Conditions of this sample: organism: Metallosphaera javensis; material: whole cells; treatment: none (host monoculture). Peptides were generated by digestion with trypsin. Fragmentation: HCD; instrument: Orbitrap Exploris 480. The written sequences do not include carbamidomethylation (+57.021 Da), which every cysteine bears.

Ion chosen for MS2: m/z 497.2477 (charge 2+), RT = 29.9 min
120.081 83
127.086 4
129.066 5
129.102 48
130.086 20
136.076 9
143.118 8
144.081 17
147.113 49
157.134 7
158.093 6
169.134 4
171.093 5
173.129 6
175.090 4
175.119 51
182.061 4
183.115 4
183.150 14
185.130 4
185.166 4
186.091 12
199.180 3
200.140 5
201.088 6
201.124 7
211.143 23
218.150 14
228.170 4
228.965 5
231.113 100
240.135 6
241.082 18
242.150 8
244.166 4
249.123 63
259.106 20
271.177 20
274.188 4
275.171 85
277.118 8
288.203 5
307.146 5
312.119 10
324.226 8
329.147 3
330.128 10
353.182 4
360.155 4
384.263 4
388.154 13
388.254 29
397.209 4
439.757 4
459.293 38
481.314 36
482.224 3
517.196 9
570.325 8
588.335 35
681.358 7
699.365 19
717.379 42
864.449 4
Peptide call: EFEEAIGAK
Reliability: secure, 99%
Error: -0.6 ppm
Explained intensity: 61%
Bond coverage: 8 of 8
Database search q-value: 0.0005
Measured neutral mass: 992.481 Da
Order not shown by the fragments: none
Ions assigned:
mz,ion
275.17,y3
120.08,Imm-F
249.12,a2
147.11,y1
129.10,y1-H2O
717.38,y7
459.29,y5
588.34,y6
388.25,y4
130.09,y1-NH3
259.11,b2-H2O
699.37,y7-H2O
218.15,y2
388.15,b3-H2O
330.13,internal-EEA
312.12,internal-EEA-H2O
517.20,b4-H2O
570.33,y6-H2O
277.12,b2
242.15,internal-AIG
157.13,internal-AI-CO
201.12,y2-NH3
201.09,internal-EA
129.07,internal-GA
200.14,y2-H2O
185.13,internal-AI
864.45,y8